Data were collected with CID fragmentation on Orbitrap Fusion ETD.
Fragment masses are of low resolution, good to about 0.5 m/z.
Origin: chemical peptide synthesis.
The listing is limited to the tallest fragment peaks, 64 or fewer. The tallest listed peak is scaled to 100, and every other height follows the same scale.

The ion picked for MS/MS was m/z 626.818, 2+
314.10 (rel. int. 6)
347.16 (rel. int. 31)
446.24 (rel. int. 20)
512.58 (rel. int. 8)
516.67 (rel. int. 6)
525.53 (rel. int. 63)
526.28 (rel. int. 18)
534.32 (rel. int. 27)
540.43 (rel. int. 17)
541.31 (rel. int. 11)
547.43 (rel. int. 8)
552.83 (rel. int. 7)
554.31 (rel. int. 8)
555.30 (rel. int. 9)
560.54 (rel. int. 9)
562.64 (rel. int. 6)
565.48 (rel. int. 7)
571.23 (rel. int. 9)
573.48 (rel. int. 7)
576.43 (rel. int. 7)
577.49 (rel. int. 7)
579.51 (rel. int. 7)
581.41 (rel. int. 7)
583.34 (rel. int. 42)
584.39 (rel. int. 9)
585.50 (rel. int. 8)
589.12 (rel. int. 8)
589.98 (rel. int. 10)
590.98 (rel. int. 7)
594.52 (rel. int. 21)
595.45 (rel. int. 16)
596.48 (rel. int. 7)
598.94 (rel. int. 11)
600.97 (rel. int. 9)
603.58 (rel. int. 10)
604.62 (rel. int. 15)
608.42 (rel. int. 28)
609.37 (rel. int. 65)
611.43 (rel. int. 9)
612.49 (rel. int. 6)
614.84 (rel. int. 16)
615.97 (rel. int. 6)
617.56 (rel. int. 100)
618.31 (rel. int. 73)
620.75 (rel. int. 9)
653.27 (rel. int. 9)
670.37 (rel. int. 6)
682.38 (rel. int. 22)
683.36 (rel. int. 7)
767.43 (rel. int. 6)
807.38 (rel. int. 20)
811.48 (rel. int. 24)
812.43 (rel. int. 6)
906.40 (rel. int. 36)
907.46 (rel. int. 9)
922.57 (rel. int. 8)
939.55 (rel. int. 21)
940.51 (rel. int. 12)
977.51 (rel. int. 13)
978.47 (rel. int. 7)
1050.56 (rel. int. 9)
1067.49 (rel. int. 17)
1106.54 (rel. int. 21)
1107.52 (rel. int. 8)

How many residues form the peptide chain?
Residue count: 11.

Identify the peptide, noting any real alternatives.
GQQQEVHVAEK
Confidence: 0.99
Not ruled out: none in contention

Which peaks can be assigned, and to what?
y3 +AEK: 347.16
y4 +V: 446.24
y5 +H: 583.34
y6 +V: 682.38
y7 +E: 811.48
y8 +Q: 939.55
y9 +Q: 1067.49
y9++: 534.32
b3 +GQQ: 314.10
b5 +QE: 571.23
b6 +V: 670.37
b7 +H: 807.38
b8 +V: 906.40
b9 +A: 977.51
b10 +E: 1106.54
y9-NH3: 1050.56
y9-H2O++: 525.53
b6-NH3: 653.27
p-H2O++: 617.56
y5 iso1: 584.39
y6 iso1: 683.36
y7 iso1: 812.43
b8 iso1: 907.46
y8 iso1: 940.51
b9 iso1: 978.47
b10 iso1: 1107.52

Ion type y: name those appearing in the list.
y3, y4, y5, y6, y7, y8 and y9.

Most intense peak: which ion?
mz=617.56; ion=p-H2O++; description=the whole peptide after loss of water